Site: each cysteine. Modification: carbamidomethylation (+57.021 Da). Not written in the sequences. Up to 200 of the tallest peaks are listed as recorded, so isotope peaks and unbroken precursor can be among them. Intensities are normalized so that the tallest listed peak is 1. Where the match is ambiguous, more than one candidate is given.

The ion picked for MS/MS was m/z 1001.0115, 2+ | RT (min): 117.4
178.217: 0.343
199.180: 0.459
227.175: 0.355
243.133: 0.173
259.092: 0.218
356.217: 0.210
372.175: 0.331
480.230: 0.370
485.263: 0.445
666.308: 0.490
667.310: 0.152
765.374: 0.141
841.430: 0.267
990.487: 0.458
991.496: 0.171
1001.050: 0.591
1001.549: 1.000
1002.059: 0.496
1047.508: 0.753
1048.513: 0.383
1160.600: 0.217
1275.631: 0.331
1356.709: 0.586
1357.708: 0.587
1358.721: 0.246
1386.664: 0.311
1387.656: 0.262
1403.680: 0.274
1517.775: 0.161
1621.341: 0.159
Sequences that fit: no peptide assigned
Neutral mass: 2000.008 Da

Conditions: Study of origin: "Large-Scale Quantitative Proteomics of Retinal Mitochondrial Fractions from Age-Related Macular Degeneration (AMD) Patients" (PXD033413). Derived from Homo sapiens. The sample: material: retinal pigment epithelium, organelle-enriched fraction; clinical group: no AMD (Minnesota Grading System stage 1). Proteins were subjected to digestion with trypsin. The instrument was Orbitrap Fusion Lumos.